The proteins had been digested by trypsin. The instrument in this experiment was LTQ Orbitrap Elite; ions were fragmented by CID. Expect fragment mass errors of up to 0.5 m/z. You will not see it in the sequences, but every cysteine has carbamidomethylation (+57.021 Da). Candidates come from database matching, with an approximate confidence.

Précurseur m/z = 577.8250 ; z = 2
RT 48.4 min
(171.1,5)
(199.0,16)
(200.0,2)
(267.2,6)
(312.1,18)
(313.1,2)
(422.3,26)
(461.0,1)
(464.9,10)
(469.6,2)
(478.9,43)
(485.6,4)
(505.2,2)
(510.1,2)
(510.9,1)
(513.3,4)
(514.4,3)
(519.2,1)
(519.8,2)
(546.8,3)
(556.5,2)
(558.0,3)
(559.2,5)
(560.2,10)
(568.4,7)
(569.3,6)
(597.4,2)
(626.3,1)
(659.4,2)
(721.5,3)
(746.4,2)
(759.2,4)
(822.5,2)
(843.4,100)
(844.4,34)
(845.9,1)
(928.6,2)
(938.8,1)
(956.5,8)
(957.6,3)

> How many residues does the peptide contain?
The peptide is 11 residues long.

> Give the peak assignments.
746.4  y(7)
843.4  y(8) +P
422.3  y(8)^2+
956.5  y(9) +I
478.9  y(9)^2+
199.0  b(2) +VV
312.1  b(3) +I
597.4  b(6) +PST
171.1  a(2)
844.4  y(8) isotope
957.6  y(9) isotope

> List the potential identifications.
1. VVIPSTPQDAK 0.99

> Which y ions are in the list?
y7, y8 and y9.

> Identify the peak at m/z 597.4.
Peak at m/z 597.4, assigned b(6): the first 6 residues (VVIPST), charge 1+.

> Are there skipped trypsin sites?
No.

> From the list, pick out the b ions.
b2, b3 and b6.